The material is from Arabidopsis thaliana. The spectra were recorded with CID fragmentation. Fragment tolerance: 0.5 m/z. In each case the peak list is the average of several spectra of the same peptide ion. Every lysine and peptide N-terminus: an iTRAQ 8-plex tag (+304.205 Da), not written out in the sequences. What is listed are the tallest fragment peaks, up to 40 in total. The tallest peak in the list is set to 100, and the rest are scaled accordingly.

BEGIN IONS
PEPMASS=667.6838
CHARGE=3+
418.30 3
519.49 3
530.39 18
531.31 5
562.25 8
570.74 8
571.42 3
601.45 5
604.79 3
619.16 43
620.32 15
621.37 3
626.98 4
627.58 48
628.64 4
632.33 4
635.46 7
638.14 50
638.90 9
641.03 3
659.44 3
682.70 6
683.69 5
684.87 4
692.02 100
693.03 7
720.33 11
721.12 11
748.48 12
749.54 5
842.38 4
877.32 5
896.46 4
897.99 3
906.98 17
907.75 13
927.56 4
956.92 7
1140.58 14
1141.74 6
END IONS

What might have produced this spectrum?
LTYTLDEIEGPFEVA
Confidence in the match: very strong

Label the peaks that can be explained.
692.02 (b9(2+)), 627.58 (b8(2+)), 619.16 (y6), 906.98 (b13(2+)), 620.32 (y6 M+1), 1140.58 (b7), 748.48 (y7), 720.33 (b10(2+)), 562.25 (y5), 570.74 (b7(2+)), 1141.74 (b7 M+1), 749.54 (y7 M+1), 896.46 (b5), 842.38 (b12(2+)), 418.30 (b1), 519.49 (b2), 897.99 (b13-18(2+))

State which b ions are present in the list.
b1, b2, b5, b7, b8, b9, b10, b12 and b13.